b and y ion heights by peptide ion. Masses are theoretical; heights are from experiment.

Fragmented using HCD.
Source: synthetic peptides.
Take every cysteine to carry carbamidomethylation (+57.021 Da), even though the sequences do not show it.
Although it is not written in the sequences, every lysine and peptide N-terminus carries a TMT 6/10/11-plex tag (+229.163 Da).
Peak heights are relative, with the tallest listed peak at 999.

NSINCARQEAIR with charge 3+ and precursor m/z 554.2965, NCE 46
175.119	999	y1
288.203	80	y2
344.213	360	b1
359.240	290	y3
422.243	20	y7 2+
431.245	879	b2
488.283	140	y4
523.274	110	b7 2+
544.329	310	b3
559.280	20	y9 2+
587.303	60	b8 2+
615.822	10	y10 2+
616.341	210	y5
651.825	240	b9 2+
658.372	270	b4
687.343	40	b10 2+
818.403	60	b5
889.440	60	b6
1003.510	20	y8
1302.642	50	b9

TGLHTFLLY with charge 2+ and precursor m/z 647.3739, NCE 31
182.081	30	y1
295.165	70	y2
319.695	230	b4 2+
370.219	849	b5 2+
388.239	10	b2
408.249	40	y3
443.753	999	b6 2+
500.295	859	b7 2+
501.323	190	b3
556.837	110	b8 2+
638.382	180	b4
739.430	90	b5
886.498	70	b6
999.582	50	b7

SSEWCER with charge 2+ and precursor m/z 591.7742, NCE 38
175.119	999	y1
304.162	130	y2
317.202	160	b1
404.234	130	b2
464.192	70	y3
533.277	919	b3
650.271	430	y4
719.356	500	b4
779.314	70	y5
866.346	180	y6
879.387	260	b5
1008.429	240	b6

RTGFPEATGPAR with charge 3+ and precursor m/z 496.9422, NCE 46
172.108	90	y3 2+
175.119	999	y1
193.639	130	b1 2+
200.619	10	y4 2+
244.163	60	b2 2+
246.156	80	y2
272.674	240	b3 2+
343.209	180	y3
346.208	250	b4 2+
386.271	90	b1
394.734	240	b5 2+
399.709	20	y8 2+
400.230	490	y4
459.256	839	b6 2+
487.319	30	b2
494.774	260	b7 2+
501.278	470	y5
544.340	150	b3
545.298	130	b8 2+
572.315	729	y6
573.809	200	b9 2+
622.335	10	b10 2+
691.409	180	b4
701.358	430	y7
798.410	370	y8
917.504	160	b6
945.479	40	y9
988.541	30	b7
1002.500	50	y10
1089.589	10	b8
1103.548	60	y11
1146.610	40	b9

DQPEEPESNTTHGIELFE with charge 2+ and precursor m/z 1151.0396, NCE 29
295.129	50	y2
345.197	270	b1
473.256	280	b2
699.351	110	b4
797.863	210	b12 2+
826.373	549	b13 2+
828.394	370	b5
844.420	130	y7
882.916	599	b14 2+
947.437	999	b15 2+
1003.979	719	b16 2+
1046.515	50	y9
1054.489	100	b7
1077.513	480	b17 2+
1141.521	80	b8
1255.564	50	b9
1356.612	50	b10
1457.659	130	b11
1473.686	50	y13
1594.718	80	b12